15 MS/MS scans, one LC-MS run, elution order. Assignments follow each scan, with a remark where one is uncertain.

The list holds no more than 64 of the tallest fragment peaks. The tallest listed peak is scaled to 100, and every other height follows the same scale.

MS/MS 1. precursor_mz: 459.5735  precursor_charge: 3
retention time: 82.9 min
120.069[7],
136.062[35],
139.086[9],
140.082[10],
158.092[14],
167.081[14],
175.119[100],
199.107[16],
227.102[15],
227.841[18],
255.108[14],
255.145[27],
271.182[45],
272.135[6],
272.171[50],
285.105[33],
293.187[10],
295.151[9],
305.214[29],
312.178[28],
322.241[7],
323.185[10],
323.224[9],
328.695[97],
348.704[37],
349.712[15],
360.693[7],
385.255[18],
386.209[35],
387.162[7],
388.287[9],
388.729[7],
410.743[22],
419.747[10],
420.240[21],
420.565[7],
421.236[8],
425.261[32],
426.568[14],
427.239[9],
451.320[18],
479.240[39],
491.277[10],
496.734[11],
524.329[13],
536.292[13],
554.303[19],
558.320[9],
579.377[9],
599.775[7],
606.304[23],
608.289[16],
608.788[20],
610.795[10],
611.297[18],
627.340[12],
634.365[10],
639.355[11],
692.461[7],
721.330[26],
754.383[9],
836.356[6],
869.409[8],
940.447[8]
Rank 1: (tmtpro)-N(deam)ADDDRIPR
P(correct): 99%
Modifications: a TMTpro tag on the N-terminus and deamidation on N1 | Chemical formula: C50[13C]7H94N16[15N]2O21 | Calculated mass: 1375.7016 Da | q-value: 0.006
Explained peaks: 158.09 = y1-NH3 | 175.12 = y1 | 255.15 = y2-NH3 | 271.18 = y4^2+ | 272.14 = DR internal | 272.17 = y2 | 305.21 = intact tag | 328.70 = y5^2+ | 385.26 = y3 | 386.21 = y6^2+ | 387.16 = DDR internal | 420.24 = b1 | 479.24 = y8^2+ | 491.28 = b2 | 496.73 = b6^2+ | 524.33 = y4-NH3 | 606.30 = b3 | 639.36 = y5-NH3 | 721.33 = b4 | 754.38 = y6-NH3 | 836.36 = b5 | 869.41 = y7-NH3 | 940.45 = y8-NH3

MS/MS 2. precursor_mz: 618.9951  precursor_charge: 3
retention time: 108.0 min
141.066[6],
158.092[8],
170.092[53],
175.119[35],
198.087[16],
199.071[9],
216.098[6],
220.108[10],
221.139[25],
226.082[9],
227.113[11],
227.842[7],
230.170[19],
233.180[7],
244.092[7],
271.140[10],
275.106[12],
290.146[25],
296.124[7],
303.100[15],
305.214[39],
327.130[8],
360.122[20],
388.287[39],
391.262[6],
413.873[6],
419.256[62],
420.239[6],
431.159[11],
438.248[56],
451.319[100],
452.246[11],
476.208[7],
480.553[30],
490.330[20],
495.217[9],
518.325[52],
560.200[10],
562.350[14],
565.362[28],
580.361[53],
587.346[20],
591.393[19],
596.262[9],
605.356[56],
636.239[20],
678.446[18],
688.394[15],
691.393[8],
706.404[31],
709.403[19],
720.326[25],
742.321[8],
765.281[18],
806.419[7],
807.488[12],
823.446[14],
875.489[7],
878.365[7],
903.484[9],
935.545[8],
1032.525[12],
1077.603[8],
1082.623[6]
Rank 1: not identified

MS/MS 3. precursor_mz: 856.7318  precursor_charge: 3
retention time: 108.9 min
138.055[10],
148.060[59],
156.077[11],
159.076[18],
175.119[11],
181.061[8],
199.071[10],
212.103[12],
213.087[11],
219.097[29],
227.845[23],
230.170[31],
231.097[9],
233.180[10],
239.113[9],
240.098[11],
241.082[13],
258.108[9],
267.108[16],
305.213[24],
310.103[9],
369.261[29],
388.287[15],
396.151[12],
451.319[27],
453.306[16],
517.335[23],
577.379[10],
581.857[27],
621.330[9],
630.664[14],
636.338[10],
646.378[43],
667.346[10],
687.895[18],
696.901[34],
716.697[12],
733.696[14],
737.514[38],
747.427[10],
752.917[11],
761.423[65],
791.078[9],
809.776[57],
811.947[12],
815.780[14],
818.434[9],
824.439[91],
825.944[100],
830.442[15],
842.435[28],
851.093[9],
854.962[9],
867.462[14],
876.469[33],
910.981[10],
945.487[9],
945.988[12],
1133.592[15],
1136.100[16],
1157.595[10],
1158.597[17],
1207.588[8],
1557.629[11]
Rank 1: (tmtpro)-K(tmtpro)PAQEETEETS(ph)SQESAE
P(correct): 40%
Runners-up: (tmtpro)-K(tmtpro)PAQEETEETSSQES(ph)AE (20%); (tmtpro)-K(tmtpro)PAQEETEETSS(ph)QESAE (20%); (tmtpro)-K(tmtpro)PAQEETEET(ph)SSQESAE (20%)
Localization is not certain.
Explained peaks, taking the likeliest candidate: 148.06 = y1 | 159.08 = SA internal | 213.09 = ET-H2O internal | 219.10 = y2 | 231.10 = ET internal | 240.10 = QE-H2O internal | 258.11 = QE internal | 305.21 = intact tag | 369.26 = b1^2+ | 453.31 = b3^2+ | 517.34 = b4^2+ | 581.86 = b5^2+ | 646.38 = b6^2+ | 687.90 = b7-H2O^2+ | 696.90 = b7^2+ | 737.51 = b1 | 761.42 = b8^2+ | 825.94 = b9^2+ | 867.46 = b10-H2O^2+ | 876.47 = b10^2+ | 910.98 = b11-H3PO4^2+

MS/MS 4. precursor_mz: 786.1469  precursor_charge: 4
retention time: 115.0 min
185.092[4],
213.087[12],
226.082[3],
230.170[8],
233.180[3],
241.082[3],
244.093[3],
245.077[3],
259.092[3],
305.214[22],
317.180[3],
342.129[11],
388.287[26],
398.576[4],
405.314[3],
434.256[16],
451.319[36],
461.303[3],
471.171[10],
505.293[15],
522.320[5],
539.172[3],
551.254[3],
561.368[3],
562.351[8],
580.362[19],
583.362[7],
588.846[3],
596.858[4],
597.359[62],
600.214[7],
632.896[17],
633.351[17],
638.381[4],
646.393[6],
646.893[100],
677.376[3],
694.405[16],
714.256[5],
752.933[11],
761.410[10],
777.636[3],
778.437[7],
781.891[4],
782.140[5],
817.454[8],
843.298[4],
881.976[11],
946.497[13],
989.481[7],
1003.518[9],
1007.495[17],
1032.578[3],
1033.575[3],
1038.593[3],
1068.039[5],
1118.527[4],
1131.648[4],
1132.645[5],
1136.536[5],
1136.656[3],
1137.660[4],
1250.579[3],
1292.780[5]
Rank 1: (tmtpro)-EAQQK(tmtpro)VPDEEENEES(-h2o)DNEK(tmtpro)
P(correct): 80%
Runners-up: (tmtpro)-EAQQK(tmtpro)VPDEEENEESD(-h2o)NEK(tmtpro) (5%)
Localization is not certain.
Explained peaks, taking the likeliest candidate: 185.09 = PD-CO internal | 213.09 = PD internal | 226.08 = EN-H2O internal | 241.08 = EE-H2O internal | 244.09 = EN internal | 245.08 = DE internal | 259.09 = EE internal | 305.21 = intact tag | 342.13 = PDE internal | 434.26 = b1 | 451.32 = y1 | 471.17 = PDEE internal | 505.29 = b2 | 561.37 = QK(tmtpro) internal | 562.35 = y2-H2O | 580.36 = y2 | 588.85 = b5-NH3^2+ | 597.36 = b5^2+ | 600.21 = PDEEE internal | 633.35 = b3 | 638.38 = b6-NH3^2+ | 646.89 = b6^2+ | 677.38 = y3-NH3 | 694.41 = y3 | 714.26 = PDEEEN internal | 752.93 = b8^2+ | 761.41 = b4 | 781.89 = precursor-NH3^4+ | 782.14 = precursor-NH3^4+ M+1 | 817.45 = b9^2+ | 881.98 = b10^2+ | 946.50 = b11^2+ | 989.48 = y6-H2O | 1003.52 = b12^2+ | 1007.50 = y6 | 1068.04 = b13^2+ | 1118.53 = y7-H2O | 1136.54 = y7 | 1250.58 = y8 | 1292.78 = b6

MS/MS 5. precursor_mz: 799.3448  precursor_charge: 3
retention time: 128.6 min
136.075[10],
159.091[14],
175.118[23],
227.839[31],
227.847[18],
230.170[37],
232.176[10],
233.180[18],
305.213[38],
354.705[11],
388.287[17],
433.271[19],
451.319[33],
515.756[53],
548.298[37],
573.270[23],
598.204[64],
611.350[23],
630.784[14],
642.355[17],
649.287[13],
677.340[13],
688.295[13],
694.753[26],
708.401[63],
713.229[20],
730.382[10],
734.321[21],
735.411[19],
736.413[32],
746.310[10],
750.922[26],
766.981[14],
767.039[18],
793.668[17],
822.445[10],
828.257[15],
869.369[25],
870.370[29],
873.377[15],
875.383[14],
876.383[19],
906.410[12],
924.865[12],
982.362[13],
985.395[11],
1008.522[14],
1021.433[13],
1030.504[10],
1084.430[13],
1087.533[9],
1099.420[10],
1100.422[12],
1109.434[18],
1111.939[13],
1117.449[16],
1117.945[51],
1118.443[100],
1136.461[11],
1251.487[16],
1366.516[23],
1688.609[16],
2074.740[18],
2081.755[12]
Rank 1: none found

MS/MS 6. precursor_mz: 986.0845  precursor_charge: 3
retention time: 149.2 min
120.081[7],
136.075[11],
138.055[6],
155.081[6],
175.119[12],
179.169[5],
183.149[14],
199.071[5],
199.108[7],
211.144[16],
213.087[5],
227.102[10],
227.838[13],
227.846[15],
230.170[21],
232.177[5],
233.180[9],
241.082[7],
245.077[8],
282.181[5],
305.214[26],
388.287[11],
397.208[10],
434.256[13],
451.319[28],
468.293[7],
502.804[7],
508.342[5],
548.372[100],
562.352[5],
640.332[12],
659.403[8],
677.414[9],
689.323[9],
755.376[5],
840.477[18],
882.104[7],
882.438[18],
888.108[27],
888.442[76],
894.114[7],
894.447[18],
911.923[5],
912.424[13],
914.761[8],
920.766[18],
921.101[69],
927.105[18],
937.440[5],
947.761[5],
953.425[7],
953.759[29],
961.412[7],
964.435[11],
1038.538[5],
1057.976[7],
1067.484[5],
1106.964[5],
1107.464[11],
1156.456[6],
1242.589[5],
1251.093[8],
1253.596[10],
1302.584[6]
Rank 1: (tmtpro)-EK(tmtpro)S(ph)S(ph)C(cam)DETES(ph)DYEPK(tmtpro)
P(correct): 55%
Runners-up: (tmtpro)-EK(tmtpro)S(ph)S(ph)C(cam)DET(ph)ESDYEPK(tmtpro) (35%)
Localization is not certain.
Explained peaks, taking the likeliest candidate: 136.08 = immonium Y | 305.21 = intact tag | 434.26 = b1 | 451.32 = y1 | 468.29 = b3-H3PO4^2+ | 548.37 = y2 | 659.40 = y3-H2O | 677.41 = y3 | 689.32 = b6-H3PO4^2+ | 840.48 = y4 | 953.43 = precursor-H3PO4^3+

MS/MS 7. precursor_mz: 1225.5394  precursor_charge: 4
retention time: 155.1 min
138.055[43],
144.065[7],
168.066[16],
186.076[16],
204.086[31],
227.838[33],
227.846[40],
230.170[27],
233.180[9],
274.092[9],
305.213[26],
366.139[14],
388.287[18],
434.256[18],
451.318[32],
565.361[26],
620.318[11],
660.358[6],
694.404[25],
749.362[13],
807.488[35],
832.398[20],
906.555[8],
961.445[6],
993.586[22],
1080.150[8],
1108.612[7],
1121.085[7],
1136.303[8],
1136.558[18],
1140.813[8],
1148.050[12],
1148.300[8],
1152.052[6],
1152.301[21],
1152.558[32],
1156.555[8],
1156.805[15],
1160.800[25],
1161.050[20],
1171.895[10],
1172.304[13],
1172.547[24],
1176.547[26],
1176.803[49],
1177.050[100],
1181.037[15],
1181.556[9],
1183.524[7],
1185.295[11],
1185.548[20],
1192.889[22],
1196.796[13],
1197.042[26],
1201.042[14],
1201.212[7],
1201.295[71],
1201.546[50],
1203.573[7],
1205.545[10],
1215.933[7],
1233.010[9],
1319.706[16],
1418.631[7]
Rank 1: (tmtpro)-EGEET(ph)EGS(ph)EEDDK(tmtpro)ENDK(tmtpro)T(ph)EEM(ox)PNDSVLENK(tmtpro)
P(correct): 85%
Modifications: a TMTpro tag on the N-terminus, phosphorylation on T5, phosphorylation on S8, a TMTpro tag on K13, a TMTpro tag on K17, phosphorylation on T18, oxidation on M21 and a TMTpro tag on K30 | Chemical formula: C167[13C]28H315N40[15N]8O88P3S | Calculated mass: 4898.1285 Da | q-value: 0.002
Explained peaks: 305.21 = intact tag | 434.26 = b1 | 451.32 = y1 | 565.36 = y2 | 620.32 = b3 | 660.36 = y9^2+ | 694.40 = y3 | 749.36 = b4 | 807.49 = y4 | 832.40 = b5-H3PO4 | 906.56 = y5 | 961.45 = b6-H3PO4 | 993.59 = y6 | 1108.61 = y7 | 1201.04 = precursor-H3PO4^4+ | 1201.30 = precursor-H3PO4^4+ M+1 | 1201.55 = precursor-H3PO4^4+ M+2 | 1319.71 = y9

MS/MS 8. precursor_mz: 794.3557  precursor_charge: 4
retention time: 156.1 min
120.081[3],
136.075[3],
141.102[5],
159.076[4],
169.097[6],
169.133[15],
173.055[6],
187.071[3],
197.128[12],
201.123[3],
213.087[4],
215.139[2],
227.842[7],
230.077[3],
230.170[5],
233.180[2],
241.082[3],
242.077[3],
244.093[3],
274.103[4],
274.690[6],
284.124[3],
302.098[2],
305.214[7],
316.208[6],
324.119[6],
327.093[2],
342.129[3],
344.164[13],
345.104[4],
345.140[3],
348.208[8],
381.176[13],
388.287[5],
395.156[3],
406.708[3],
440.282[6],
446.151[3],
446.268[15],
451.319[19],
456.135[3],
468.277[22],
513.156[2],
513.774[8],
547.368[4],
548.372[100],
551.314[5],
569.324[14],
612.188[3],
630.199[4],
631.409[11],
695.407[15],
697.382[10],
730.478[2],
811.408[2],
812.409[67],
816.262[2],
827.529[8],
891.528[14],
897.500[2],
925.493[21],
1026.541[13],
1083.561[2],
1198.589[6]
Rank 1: (tmtpro)-YTQDLTGDGDGEDGDGSDT(ph)PVM(ox)PK(tmtpro)
P(correct): 55%
Runners-up: (tmtpro)-YTQDLTGDGDGEDGDGS(ph)DTPVM(ox)PK(tmtpro) (45%)
Localization is not certain.
Explained peaks, taking the likeliest candidate: 136.08 = immonium Y | 159.08 = TG internal | 169.13 = PV-CO internal | 173.06 = GD internal | 187.07 = GE internal | 197.13 = PV internal | 215.14 = LT internal | 230.08 = GDG internal | 244.09 = QD internal | 274.10 = TGD internal | 274.69 = y2^2+ | 302.10 = DGE internal | 305.21 = intact tag | 316.21 = y3-CH4SO^2+ | 344.16 = PVM(ox) internal | 345.10 = GDGD internal | 345.14 = TQD internal | 348.21 = y3^2+ | 440.28 = a1 | 446.27 = y5^2+ | 451.32 = y1 | 468.28 = b1 | 548.37 = y2 | 551.31 = b2-H2O | 569.32 = b2 | 631.41 = y3-CH4SO | 695.41 = y3 | 697.38 = b3 | 730.48 = y4-CH4SO | 812.41 = b4 | 827.53 = y5-CH4SO | 891.53 = y5 | 897.50 = a5 | 925.49 = b5 | 1026.54 = b6 | 1083.56 = b7 | 1198.59 = b8

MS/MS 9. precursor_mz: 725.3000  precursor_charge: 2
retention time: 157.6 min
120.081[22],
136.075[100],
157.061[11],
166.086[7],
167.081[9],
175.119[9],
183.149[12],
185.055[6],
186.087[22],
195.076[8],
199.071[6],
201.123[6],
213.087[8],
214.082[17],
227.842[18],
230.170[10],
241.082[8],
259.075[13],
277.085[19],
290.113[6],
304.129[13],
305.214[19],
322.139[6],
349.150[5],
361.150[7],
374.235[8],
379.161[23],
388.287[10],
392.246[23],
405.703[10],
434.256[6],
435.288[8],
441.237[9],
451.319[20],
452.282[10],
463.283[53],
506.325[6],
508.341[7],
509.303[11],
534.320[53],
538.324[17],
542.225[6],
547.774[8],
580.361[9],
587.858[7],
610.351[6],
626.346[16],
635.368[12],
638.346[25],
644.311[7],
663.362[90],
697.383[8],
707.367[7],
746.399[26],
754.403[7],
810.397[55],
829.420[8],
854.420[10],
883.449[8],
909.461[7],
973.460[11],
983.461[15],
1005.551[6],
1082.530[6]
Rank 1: (tmtpro)-SAAEM(ox)YGS(ph)SF
P(correct): 50%
Runners-up: (tmtpro)-SAAEM(ox)YGSS(ph)F (50%)
Localization is not certain.
Explained peaks, taking the likeliest candidate: 120.08 = immonium F | 136.08 = immonium Y | 166.09 = y1 | 259.08 = EM(ox)-H2O internal | 277.09 = EM(ox) internal | 305.21 = intact tag | 322.14 = y3-H3PO4 | 379.16 = y4-H3PO4 | 392.25 = b1 | 435.29 = a2 | 463.28 = b2 | 506.33 = a3 | 534.32 = b3 | 542.23 = y5-H3PO4 | 635.37 = a4 | 663.36 = b4 | 746.40 = b5-CH4SO | 810.40 = b5 | 909.46 = b6-CH4SO | 973.46 = b6

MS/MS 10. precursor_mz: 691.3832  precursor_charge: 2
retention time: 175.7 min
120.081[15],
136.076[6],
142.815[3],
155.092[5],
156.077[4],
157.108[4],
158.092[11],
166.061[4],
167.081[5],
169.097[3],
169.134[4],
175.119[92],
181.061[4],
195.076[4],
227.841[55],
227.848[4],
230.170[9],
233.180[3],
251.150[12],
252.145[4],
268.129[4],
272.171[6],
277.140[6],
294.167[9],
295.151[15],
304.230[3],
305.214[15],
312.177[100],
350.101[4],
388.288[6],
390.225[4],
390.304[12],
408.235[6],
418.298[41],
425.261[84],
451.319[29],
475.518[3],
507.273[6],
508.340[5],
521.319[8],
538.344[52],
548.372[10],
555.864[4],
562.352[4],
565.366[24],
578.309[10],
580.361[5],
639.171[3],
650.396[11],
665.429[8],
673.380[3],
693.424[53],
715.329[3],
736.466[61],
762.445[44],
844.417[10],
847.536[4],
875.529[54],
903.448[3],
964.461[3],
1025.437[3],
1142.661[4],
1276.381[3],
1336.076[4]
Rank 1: (tmtpro)-LFQC(triox)LLHR
P(correct): 90%
Modifications: a TMTpro tag on the N-terminus and trioxidation on C4 | Chemical formula: C55[13C]7H101N15[15N]2O16S | Calculated mass: 1380.7508 Da | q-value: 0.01
Explained peaks: 120.08 = immonium F | 157.11 = y1-H2O | 158.09 = y1-NH3 | 175.12 = y1 | 251.15 = LH internal | 294.17 = y2-H2O | 295.15 = y2-NH3 | 305.21 = intact tag | 312.18 = y2 | 390.30 = a1 | 408.24 = y3-NH3 | 418.30 = b1 | 425.26 = y3 | 521.32 = y4-NH3 | 538.34 = y4 | 565.37 = b2 | 665.43 = a3 | 693.42 = b3 | 844.42 = b4 | 964.46 = y7

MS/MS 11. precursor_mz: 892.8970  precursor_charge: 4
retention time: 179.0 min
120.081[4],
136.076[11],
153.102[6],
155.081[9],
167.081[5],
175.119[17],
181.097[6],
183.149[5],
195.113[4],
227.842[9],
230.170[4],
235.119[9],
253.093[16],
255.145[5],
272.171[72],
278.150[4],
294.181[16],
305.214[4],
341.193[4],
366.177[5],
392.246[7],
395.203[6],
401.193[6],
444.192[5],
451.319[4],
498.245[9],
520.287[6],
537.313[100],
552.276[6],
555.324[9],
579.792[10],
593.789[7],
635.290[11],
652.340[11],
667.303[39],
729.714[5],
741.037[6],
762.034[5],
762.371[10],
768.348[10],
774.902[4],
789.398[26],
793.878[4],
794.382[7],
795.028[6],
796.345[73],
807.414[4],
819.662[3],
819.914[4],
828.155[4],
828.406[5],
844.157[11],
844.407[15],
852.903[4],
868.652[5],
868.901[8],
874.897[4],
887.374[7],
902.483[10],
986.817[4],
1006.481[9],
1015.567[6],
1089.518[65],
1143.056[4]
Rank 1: (tmtpro)-SC(cam)DEPLT(ph)PPPHS(ph)PTSM(ox)LQLIHDPVS(ph)PR
P(correct): 75%
Runners-up: (tmtpro)-SC(cam)DEPLT(ph)PPPHSPTS(ph)M(ox)LQLIHDPVS(ph)PR (10%)
Localization is not certain.
Explained peaks, taking the likeliest candidate: 175.12 = y1 | 195.11 = PP internal | 235.12 = PH internal | 253.09 = HD internal | 255.15 = y2-NH3 | 272.17 = y2 | 305.21 = intact tag | 341.19 = y3-H3PO4 | 366.18 = IHD internal | 392.25 = b1 | 395.20 = y7-H3PO4^2+ | 444.19 = y7^2+ | 537.31 = y5-H3PO4 | 552.28 = b2 | 635.29 = y5 | 652.34 = y6-H3PO4 | 667.30 = b3 | 768.35 = a4 | 789.40 = y7-H3PO4 | 796.35 = b4 | 887.37 = y7 | 902.48 = y8-H3PO4 | 1006.48 = b6 | 1015.57 = y9-H3PO4 | 1089.52 = b7-H3PO4

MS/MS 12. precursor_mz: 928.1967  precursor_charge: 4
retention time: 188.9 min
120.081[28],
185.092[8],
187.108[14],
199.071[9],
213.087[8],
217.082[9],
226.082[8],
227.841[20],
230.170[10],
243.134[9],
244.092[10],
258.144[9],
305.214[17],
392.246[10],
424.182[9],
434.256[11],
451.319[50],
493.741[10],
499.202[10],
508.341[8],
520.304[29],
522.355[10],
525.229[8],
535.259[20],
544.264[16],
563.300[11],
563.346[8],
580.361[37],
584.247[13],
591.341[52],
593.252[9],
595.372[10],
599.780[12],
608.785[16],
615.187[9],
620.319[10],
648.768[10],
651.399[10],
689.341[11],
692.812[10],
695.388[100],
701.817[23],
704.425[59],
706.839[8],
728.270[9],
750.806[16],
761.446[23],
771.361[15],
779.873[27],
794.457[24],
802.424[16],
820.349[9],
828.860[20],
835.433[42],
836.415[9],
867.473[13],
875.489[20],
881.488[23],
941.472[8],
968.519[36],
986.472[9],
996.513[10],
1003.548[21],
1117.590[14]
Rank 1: (tmtpro)-SQALGNQNS(ph)ENEILLEGDDDTLSSVDEK(tmtpro) via the M+1 peak
P(correct): 99%
Modifications: a TMTpro tag on the N-terminus, phosphorylation on S9 and a TMTpro tag on K28 | Chemical formula: C138[13C]14H249N36[15N]4O64P | Calculated mass: 3707.7548 Da | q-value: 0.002
Explained peaks: 187.11 = SV internal | 199.07 = DT-H2O internal | 217.08 = DT internal | 226.08 = EN-H2O internal | 243.13 = EI internal | 244.09 = EN internal | 305.21 = intact tag | 392.25 = b1 | 451.32 = y1 | 520.30 = b2 | 563.35 = a3 | 580.36 = y2 | 591.34 = b3 | 695.39 = y3 | 704.43 = b4 | 761.45 = b5 | 794.46 = y4 | 875.49 = b6 | 881.49 = y5 | 968.52 = y6 | 1003.55 = b7 | 1117.59 = b8

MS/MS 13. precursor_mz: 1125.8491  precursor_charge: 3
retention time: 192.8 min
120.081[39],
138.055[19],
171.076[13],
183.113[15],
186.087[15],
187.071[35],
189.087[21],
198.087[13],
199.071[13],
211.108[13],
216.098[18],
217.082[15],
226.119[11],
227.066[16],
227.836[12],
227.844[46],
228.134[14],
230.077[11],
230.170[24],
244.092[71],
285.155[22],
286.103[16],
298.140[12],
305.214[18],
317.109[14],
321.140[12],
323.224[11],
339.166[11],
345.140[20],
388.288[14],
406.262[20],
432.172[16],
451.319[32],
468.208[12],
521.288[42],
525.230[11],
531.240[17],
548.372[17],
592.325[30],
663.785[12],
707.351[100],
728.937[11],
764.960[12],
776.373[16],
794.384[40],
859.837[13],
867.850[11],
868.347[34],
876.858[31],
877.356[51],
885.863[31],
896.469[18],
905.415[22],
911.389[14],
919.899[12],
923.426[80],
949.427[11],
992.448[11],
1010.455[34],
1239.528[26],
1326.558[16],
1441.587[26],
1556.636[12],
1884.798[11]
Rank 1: (tmtpro)-TDADSESDNSDNNTIFVQGLGEGVSTDQVG
P(correct): 90%
Modifications: a TMTpro tag on the N-terminus | Chemical formula: C131[13C]7H216N36[15N]2O60 | Calculated mass: 3374.5195 Da | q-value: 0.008
Explained peaks: 120.08 = immonium F | 228.13 = GLG internal | 244.09 = GEG internal | 285.16 = y3-H2O | 305.21 = intact tag | 317.11 = SDN internal | 345.14 = TDQ internal | 406.26 = b1 | 432.17 = STDQ internal | 521.29 = b2 | 592.33 = b3 | 707.35 = b4 | 776.37 = b5-H2O | 794.38 = b5 | 905.42 = b6-H2O | 923.43 = b6 | 992.45 = b7-H2O | 1010.46 = b7 | 1239.53 = b9 | 1326.56 = b10 | 1441.59 = b11

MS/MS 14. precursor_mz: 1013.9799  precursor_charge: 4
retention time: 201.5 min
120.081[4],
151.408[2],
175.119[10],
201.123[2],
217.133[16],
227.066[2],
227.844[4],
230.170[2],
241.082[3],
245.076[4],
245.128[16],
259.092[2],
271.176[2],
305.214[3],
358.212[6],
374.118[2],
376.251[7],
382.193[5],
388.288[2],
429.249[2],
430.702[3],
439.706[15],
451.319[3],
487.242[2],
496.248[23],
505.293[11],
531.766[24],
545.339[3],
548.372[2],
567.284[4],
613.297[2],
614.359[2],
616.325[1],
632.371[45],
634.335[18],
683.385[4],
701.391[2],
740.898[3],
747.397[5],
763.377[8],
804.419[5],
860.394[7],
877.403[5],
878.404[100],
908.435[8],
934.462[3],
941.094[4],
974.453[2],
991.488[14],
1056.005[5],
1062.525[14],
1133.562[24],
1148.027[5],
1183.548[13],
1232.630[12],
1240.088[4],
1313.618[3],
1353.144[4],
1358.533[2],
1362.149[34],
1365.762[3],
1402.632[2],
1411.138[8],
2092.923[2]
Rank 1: (tmtpro)-AEEEDLAAVPFLASDNEEEEDEK(tmtpro)GN(deam)S(ph)GSLIR
P(correct): 60%
Runners-up: (tmtpro)-AEEEDLAAVPFLASDN(deam)EEEEDEK(tmtpro)GNS(ph)GSLIR (30%)
Explained peaks, taking the likeliest candidate: 120.08 = immonium F | 175.12 = y1 | 201.12 = SL internal | 217.13 = PF-CO internal | 227.07 = ED-H2O internal | 241.08 = EE-H2O internal | 245.08 = ED internal | 245.13 = PF internal | 259.09 = EE internal | 271.18 = y2-NH3 | 305.21 = intact tag | 358.21 = PFL internal | 374.12 = EED internal | 376.25 = b1 | 429.25 = PFLA internal | 505.29 = b2 | 545.34 = y5 | 614.36 = y6-H3PO4 | 616.33 = b3-H2O | 634.34 = b3 | 763.38 = b4 | 860.39 = b5-H2O | 878.40 = b5 | 941.09 = y22^3+ | 974.45 = y14^2+ | 991.49 = b6 | 1062.53 = b7 | 1133.56 = b8 | 1148.03 = y18-H3PO4^2+ | 1183.55 = y29^3+ | 1232.63 = b9 | 1240.09 = y20-H3PO4^2+ | 1313.62 = y21-H3PO4^2+ | 1362.15 = y22-H3PO4^2+ | 1402.63 = y22-NH3^2+ | 1411.14 = y22^2+

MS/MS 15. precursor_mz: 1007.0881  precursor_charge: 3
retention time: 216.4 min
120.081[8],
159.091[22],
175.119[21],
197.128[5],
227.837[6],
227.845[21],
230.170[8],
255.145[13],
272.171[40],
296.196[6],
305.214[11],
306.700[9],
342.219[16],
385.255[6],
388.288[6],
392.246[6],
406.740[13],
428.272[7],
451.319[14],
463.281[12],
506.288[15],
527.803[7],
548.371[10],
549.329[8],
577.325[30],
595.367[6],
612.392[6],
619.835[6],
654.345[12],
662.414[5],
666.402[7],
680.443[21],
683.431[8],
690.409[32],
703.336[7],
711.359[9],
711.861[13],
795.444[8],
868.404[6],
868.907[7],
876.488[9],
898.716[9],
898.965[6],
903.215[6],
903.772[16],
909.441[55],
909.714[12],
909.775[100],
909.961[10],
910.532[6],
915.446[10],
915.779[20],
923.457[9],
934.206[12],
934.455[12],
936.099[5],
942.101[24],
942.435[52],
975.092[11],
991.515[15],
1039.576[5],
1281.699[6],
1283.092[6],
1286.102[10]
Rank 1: (tmtpro)-SNALWDES(ph)DDS(ph)NS(ph)EIEAALRPR
P(correct): 90%
Modifications: a TMTpro tag on the N-terminus, phosphorylation on S8, phosphorylation on S11 and phosphorylation on S13 | Chemical formula: C110[13C]7H187N32[15N]2O53P3 | Calculated mass: 3018.2371 Da | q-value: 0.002
Explained peaks: 159.09 = immonium W | 175.12 = y1 | 255.15 = y2-NH3 | 272.17 = y2 | 305.21 = intact tag | 306.70 = y5^2+ | 342.22 = y6^2+ | 392.25 = b1 | 406.74 = y7^2+ | 428.27 = y3 | 463.28 = y8^2+ | 506.29 = b2 | 527.80 = y9^2+ | 549.33 = a3 | 577.33 = b3 | 595.37 = y5-NH3 | 612.39 = y5 | 662.41 = a4 | 666.40 = y6-NH3 | 683.43 = y6 | 690.41 = b4 | 795.44 = y7-NH3 | 876.49 = b5 | 991.52 = b6

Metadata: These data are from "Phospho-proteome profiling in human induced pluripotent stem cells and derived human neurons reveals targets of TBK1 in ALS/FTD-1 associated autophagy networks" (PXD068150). Sample origin: Homo sapiens. Sample details: method: TMTpro 18-plex, Orbitrap HCD MS2. The sample was digested using trypsin. The fragmentation method was HCD.